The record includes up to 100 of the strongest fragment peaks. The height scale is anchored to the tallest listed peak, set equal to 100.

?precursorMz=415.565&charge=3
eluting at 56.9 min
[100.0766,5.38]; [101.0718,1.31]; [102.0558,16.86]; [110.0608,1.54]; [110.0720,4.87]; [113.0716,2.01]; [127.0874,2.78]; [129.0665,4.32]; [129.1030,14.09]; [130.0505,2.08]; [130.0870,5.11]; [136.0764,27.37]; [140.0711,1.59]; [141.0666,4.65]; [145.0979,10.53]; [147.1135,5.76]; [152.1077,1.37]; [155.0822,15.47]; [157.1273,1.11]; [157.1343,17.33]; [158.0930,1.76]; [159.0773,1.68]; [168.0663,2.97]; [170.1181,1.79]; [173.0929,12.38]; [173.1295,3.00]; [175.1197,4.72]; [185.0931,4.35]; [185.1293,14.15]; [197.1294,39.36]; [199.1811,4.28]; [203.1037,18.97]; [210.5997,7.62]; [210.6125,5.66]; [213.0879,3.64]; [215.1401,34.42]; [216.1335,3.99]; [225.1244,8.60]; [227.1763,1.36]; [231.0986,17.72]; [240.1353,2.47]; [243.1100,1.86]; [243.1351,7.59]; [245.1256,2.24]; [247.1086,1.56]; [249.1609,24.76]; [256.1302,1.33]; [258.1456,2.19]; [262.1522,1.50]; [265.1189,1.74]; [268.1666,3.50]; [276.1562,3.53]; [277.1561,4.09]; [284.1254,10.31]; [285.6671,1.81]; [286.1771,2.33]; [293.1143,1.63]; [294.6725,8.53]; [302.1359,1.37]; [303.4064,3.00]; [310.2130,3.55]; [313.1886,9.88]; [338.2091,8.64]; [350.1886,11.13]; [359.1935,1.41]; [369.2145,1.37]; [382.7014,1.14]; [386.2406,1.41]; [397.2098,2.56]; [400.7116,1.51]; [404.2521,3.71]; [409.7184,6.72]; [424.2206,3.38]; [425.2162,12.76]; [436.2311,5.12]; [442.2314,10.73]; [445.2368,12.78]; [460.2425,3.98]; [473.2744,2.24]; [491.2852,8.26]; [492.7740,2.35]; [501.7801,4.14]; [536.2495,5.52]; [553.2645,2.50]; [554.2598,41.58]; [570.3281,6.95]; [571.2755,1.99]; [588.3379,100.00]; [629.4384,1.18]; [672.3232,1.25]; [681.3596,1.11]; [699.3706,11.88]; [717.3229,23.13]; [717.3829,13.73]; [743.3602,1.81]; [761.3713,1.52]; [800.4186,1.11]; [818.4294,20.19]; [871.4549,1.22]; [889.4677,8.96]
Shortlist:
#1 ELLATEPSKEK (0.99)
PTMs: none | Chemical formula: C54H93N13O20 | Monoisotopic mass: 1243.6660 Da | Intensity explained: 64% | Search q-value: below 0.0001 | Measured neutral mass: 1243.673 Da
Assigned peaks: a1+ (102.0558); y1-H2O+ (129.1030); y1-NH3+ (130.0870); int AT-CO (145.0979); y1+ (147.1135); int AT-H2O (155.0822); int LA-CO (157.1343); int AT (173.0929); int PS (185.0931); int LA (185.1293); int LL-CO (199.1811); int TE-CO (203.1037); int TE-H2O (213.0879); a2+ (215.1401); int SK (216.1335); b2-H2O+ (225.1244); int LL (227.1763); int TE (231.0986); b2+ (243.1351); y2-H2O+ (258.1456); int LAT-H2O (268.1666); y2+ (276.1562); int ATE-H2O (284.1254); y5-H2O++ (285.6671); int LAT (286.1771); y5++ (294.6725); int ATE (302.1359); int PSK (313.1886); b3-H2O+ (338.2091); y6-H2O++ (350.1886); y6++ (359.1935); y3-H2O+ (386.2406); y7-H2O++ (400.7116); y3+ (404.2521); y7++ (409.7184); y8-H2O++ (436.2311); int EPSK (442.2314); y8++ (445.2368); y4-H2O+ (473.2744); y4+ (491.2852); y9-H2O++ (492.7740); y9++ (501.7801); y5-H2O+ (570.3281); y5+ (588.3379); y6-H2O+ (699.3706); y6+ (717.3829); y7-H2O+ (800.4186); y7+ (818.4294); y8-H2O+ (871.4549); y8+ (889.4677)

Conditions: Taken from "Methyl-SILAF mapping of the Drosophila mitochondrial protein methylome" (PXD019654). Organism: Drosophila melanogaster. The protease used was trypsin. Fragmentation | HCD.